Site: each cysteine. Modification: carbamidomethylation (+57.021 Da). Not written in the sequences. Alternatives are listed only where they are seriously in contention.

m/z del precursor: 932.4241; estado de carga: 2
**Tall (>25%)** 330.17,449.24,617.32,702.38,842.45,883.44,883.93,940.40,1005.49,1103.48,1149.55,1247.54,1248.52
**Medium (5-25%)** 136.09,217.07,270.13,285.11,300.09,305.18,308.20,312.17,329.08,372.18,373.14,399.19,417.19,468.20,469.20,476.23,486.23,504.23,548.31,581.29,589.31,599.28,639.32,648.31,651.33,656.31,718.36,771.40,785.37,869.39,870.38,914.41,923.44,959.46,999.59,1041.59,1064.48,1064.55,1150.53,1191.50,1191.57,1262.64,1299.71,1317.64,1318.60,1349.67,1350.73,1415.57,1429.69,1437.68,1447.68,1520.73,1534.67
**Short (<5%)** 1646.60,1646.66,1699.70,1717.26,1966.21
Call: TDLSSLGSYAS[Phospho]PGVSGSAK
Probability correct: 99%
Molecular formula: C75H123N20O33P | Monoisotopic mass: 1862.8299 Da | Precursor error: +2.0 ppm | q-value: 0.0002
Fragment annotation:
- y8, 702.38
- y13, 1247.54
- y13-H3PO4, 1149.55
- y5, 449.24
- y10, 940.40
- y10-H3PO4, 842.45
- y11, 1103.48
- precursor-H3PO4^2+, 883.44
- y11-H3PO4, 1005.49
- b3, 330.17
- b6, 617.32
- b11-H3PO4, 1064.48
- y9, 869.39
- b4, 417.19
- y14-H3PO4, 1262.64
- b4-H2O, 399.19
- b5, 504.23
- y6, 548.31
- y9-H3PO4, 771.40
- b14-H3PO4, 1317.64
- a5, 476.23
- b7-H2O, 656.31
- y15-H3PO4, 1349.67
- y16, 1534.67
- y3, 305.18
- b17, 1646.66
- b18-H2O, 1699.70

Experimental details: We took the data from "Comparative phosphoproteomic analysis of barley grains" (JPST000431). Sample conditions: organism: Hordeum vulgare; material: seed embryo; extract: phosphopeptide enrichment (HAMMOC). Protein digestion was performed with trypsin. Run on TripleTOF 5600.